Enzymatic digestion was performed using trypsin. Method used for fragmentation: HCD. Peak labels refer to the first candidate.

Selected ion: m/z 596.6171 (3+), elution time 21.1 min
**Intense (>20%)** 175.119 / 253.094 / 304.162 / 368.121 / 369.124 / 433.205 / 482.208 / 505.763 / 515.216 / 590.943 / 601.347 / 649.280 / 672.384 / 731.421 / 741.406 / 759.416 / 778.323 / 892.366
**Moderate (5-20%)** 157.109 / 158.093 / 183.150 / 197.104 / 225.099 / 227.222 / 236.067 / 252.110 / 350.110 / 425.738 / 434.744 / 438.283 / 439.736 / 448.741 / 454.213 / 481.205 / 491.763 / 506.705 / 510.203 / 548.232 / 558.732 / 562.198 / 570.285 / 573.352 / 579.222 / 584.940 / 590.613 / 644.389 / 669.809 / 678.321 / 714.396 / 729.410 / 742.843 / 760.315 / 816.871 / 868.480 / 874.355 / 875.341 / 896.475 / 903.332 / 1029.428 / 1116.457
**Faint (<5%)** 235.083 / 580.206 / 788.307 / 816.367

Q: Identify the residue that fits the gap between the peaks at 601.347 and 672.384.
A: A gap of 71.037 fits alanine (A), residue mass 71.037.

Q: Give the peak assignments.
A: y1 = 175.119; y2 = 304.162; y3 = 433.205; y4 = 548.232; y5 = 649.280; y6 = 778.323; y7 = 892.366; y8 = 1029.428; y8++ = 515.216; y9 = 1116.457; y9++ = 558.732; y14++ = 816.367; b4 = 438.283; b5 = 601.347; b6 = 672.384; b7 = 759.416; b8 = 896.475; b8++ = 448.741; b9++ = 505.763; b10++ = 570.285; b12++ = 678.321; b13++ = 742.843; y1-H2O = 157.109; y1-NH3 = 158.093; y6-H2O = 760.315; y7-H2O = 874.355; y7-NH3 = 875.341; y8-NH3++ = 506.705; b7-H2O = 741.406; b8-H2O++ = 439.736; b12-NH3++ = 669.809; a5 = 573.352; a6 = 644.389; a7 = 731.421; a8 = 868.480; parent-H2O+++ = 590.613; parent-NH3+++ = 590.943; internal SH-CO = 197.104; internal SH = 225.099; internal HN = 252.110; y14++ 13C = 816.871

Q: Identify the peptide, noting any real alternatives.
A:
1) RPLAYASHNETDEER [99%]

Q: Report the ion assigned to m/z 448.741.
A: m/z 448.741, ion b8++, the first 8 residues (RPLAYASH), charge 2+.

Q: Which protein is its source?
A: Calpain small subunit 1b isoform X1 (capns1b, B3DFQ1), residues 30 to 44.